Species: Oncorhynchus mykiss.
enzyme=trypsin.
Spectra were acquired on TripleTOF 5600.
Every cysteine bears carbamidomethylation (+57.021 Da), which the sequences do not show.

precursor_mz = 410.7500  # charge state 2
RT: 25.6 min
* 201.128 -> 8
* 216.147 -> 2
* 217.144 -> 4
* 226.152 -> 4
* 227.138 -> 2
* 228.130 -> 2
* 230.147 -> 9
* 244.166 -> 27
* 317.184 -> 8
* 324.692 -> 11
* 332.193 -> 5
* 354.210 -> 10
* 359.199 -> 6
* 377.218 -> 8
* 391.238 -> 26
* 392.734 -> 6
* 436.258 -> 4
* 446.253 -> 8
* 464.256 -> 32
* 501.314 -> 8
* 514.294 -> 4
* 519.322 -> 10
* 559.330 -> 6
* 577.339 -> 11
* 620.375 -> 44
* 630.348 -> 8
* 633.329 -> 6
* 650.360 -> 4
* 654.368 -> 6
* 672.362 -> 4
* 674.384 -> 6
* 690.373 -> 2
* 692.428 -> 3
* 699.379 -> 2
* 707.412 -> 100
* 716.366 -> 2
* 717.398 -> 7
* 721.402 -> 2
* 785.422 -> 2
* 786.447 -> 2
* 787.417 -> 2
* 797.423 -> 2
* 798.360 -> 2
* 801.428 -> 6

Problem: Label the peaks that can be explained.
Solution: 707.412: y6, 620.375: y5, 244.166: y2, 391.238: y3, 577.339: b5, 519.322: y4, 354.210: y6++, 317.184: internal STK, 377.218: internal TKF, 559.330: b5-H2O, 674.384: b6, 690.373: y6-NH3, 227.138: y2-NH3

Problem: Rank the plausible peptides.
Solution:
1. LSTKFPK: very strong

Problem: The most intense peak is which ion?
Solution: The signal at m/z 707.412 corresponds to y6, namely the last 6 residues (STKFPK), charge 1+.

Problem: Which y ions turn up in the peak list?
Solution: y2, y3, y4, y5 and y6.

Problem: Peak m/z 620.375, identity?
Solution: m/z 620.375 is y5: the last 5 residues (TKFPK), charge 1+.

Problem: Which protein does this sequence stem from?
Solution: Gastrotropin (GSONMT00037315001, A0A060XZJ5), residues 91 to 97 (shared; other genes: 1).